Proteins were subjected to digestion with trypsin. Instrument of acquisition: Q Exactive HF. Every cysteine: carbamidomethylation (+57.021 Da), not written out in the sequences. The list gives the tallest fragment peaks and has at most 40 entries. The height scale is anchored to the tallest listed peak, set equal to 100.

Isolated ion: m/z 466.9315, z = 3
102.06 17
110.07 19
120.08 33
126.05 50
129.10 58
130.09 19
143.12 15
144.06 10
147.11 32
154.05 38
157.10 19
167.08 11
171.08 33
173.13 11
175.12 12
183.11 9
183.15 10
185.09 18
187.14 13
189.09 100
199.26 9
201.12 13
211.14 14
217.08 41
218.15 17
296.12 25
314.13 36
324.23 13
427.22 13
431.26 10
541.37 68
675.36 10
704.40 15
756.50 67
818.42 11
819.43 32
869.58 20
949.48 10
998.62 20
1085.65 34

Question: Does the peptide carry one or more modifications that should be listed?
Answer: No, none to report.

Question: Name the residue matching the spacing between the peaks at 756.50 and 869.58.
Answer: The observed gap, 113.08, agrees with the residue mass of leucine or isoleucine (L/I), 113.08.

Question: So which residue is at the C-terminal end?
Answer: Lysine (K)

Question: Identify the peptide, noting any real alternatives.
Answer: SEPSEISKPLIAK (99%)

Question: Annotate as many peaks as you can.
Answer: 102.06 -> Imm-E | 129.10 -> y1-H2O | 130.09 -> y1-NH3 | 147.11 -> y1 | 157.10 -> internal PS-CO | 167.08 -> internal PS-H2O | 183.15 -> internal PL-CO | 185.09 -> internal PS | 189.09 -> a2 | 201.12 -> y2-NH3 | 211.14 -> internal PL | 217.08 -> b2 | 218.15 -> y2 | 296.12 -> b3-H2O | 314.13 -> b3 | 324.23 -> internal PLI | 427.22 -> internal PSEI | 541.37 -> y5 | 756.50 -> y7 | 869.58 -> y8 | 998.62 -> y9 | 1085.65 -> y10

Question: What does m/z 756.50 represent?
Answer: The signal at m/z 756.50 is annotated y7: the last 7 residues (SKPLIAK), charge 1+.